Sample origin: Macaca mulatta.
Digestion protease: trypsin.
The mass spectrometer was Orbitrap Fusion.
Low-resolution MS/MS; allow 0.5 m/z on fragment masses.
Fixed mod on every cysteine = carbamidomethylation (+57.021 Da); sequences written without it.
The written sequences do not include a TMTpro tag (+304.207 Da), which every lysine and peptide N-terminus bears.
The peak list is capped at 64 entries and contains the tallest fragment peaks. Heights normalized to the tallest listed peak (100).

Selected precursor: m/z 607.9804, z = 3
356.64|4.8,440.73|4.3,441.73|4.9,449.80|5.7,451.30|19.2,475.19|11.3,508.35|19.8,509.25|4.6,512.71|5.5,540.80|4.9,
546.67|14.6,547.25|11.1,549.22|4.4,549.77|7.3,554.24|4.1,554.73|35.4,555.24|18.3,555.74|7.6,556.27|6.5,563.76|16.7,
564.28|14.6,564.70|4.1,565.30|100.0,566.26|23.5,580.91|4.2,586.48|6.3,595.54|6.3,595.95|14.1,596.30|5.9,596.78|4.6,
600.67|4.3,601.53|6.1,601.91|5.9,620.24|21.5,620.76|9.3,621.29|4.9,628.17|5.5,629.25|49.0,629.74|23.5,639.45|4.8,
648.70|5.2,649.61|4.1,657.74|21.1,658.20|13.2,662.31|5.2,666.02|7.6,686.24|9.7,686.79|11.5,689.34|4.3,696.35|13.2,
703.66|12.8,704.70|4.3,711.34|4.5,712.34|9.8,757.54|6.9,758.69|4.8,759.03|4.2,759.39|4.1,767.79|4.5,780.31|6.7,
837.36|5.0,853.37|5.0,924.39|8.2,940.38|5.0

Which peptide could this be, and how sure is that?
MLCAGSWM[Oxidation]GGK
Confidence: 0.90
Not ruled out: M[Oxidation]LCAGSWMGGK (prob. 0.10)
The site of the modification is ambiguous.

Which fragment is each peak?
y5++ 449.80
y1 451.30
y2 508.35
y2 isotope 509.25
b7-H2O++ 546.67
b2 549.22
y3 565.30
y3 isotope 566.26
b8-H2O++ 620.24
b8++ 629.25
b9++ 657.74
b10++ 686.79
y4 712.34
b4 780.31
b5 837.36
b6 924.39

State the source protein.
Prostate-specific antigen (KLK3, P33619), residues 196 to 206 (not unique: other genes encoding it, 2).

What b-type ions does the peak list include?
b2, b4, b5, b6, b8, b9 and b10.

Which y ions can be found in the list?
y1, y2, y3, y4 and y5.

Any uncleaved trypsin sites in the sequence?
Zero.